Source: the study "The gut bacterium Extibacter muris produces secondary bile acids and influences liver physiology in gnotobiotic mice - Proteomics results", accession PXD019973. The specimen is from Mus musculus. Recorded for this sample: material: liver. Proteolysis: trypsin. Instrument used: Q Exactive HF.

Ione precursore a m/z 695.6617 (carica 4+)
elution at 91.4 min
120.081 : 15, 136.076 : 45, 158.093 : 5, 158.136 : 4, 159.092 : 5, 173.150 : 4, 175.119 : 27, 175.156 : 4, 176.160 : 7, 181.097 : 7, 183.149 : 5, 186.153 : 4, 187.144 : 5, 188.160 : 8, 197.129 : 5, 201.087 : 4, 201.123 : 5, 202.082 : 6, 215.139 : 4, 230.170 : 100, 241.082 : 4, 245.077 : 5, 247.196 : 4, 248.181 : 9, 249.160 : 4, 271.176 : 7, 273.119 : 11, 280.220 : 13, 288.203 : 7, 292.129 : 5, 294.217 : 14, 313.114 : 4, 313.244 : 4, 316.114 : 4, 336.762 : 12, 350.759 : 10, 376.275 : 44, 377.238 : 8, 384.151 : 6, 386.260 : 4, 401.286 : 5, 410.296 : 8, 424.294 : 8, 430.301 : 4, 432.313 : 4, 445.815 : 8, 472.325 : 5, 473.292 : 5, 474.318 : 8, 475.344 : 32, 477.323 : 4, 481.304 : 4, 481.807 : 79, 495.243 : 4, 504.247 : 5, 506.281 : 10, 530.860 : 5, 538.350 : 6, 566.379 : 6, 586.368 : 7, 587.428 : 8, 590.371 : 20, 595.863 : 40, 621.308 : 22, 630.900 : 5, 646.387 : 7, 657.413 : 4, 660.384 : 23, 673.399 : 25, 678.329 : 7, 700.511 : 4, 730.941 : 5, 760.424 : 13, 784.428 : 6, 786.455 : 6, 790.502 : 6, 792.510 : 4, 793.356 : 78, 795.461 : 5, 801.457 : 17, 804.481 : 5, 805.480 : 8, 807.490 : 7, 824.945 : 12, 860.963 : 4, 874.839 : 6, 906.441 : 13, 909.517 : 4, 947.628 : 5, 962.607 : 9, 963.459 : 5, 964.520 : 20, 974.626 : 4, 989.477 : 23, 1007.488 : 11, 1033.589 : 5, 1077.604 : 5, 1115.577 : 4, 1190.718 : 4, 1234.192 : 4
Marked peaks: 376.28 [y1], 475.34 [y2], 590.37 [y3], 947.63 [y4], 474.32 [y4^2], 530.86 [y5^2], 566.38 [y6^2], 630.90 [y7^2], 730.94 [y9^2], 795.46 [y10^2], 909.52 [y12^2], 587.43 [b1], 294.22 [b1^2], 700.51 [b2], 350.76 [b2^2], 424.29 [b3^2], 962.61 [b4], 481.81 [b4^2], 538.35 [b5^2], 1190.72 [b6], 595.86 [b6^2], 660.38 [b7^2], 760.42 [b9^2], 824.95 [b10^2], 786.46 [y10-H2O^2], 473.29 [b4-NH3^2], 316.11 [int DEA], 657.41 [int AIK(tmt)D], 120.08 [imm F], 230.17 [tag ion]
Best hit: (tmt)-K(tmt)IFDIDEAEEAIK(tmt)DVK(tmt)
ID confidence: 99%
Also possible: none in contention
Modifications: a TMT 6/10/11-plex tag on the N-terminus, a TMT 6/10/11-plex tag on K1, a TMT 6/10/11-plex tag on K13 and a TMT 6/10/11-plex tag on K16; Precursor error: -0.5 ppm; Matched intensity: 45%; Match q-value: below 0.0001; Protein match: Eukaryotic translation initiation factor 2 subunit 2 (Eif2s2, Q99L45); Protein positions: 87-102; Organism: Mus musculus; Residues whose order the peaks leave open: A8-E9
Likely co-fragmented peptide: (tmt)-FEDGDLTLYQSNAILR, charge 3, m/z 695.37; its peaks: 175.12 [y1], 288.20 [y2], 401.29 [y3], 472.33 [y4], 506.28 [b2], 586.37 [y5], 621.31 [b3], 673.40 [y6], 678.33 [b4], 793.36 [b5], 801.46 [y7], 906.44 [b6], 964.52 [y8], 1007.49 [b7], 1077.60 [y9]